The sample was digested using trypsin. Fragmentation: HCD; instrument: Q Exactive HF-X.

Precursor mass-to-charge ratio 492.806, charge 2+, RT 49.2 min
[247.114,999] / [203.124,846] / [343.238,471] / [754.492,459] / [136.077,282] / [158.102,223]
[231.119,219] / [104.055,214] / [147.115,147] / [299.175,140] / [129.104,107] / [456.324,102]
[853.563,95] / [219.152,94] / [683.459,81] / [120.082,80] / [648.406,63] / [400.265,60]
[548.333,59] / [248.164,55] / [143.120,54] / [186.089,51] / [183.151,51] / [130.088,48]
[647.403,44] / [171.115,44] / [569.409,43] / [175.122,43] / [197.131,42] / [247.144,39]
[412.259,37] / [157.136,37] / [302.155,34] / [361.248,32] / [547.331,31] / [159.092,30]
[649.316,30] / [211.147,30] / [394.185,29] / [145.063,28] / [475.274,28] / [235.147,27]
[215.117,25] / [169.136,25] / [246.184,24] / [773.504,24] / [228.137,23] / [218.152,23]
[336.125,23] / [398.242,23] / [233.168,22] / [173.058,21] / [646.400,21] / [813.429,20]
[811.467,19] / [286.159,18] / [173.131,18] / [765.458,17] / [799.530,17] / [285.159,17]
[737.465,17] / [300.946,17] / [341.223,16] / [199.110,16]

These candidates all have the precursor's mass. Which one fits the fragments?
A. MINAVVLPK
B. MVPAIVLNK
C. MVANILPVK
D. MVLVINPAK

C fits best.

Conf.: 0.99
Peaks accounted for: y1 = 147.115, y2 = 246.184, y3 = 343.238, y4 = 456.324, y5 = 569.409, y6 = 683.459, y7 = 754.492, y8 = 853.563, b2 = 231.119, b3 = 302.155, y1-H2O = 129.104, y1-NH3 = 130.088, y7-NH3 = 737.465, a2 = 203.124, int VA-CO = 143.120, int PV-CO = 169.136, int VA = 171.115, int LP-CO = 183.151, int AN = 186.089, int PV = 197.131, int LP = 211.147, int NI = 228.137, int VAN = 285.159, int ANI = 299.175, int NIL = 341.223, int VANI = 398.242, int ANIL = 412.259, Imm-M = 104.055
Looks chimeric with: DGYVWLTK, 2+, precursor 491.26. Ions: b2 = 173.058, y2 = 248.164, b3 = 336.125, y3 = 361.248, y4 = 547.331, y5 = 646.400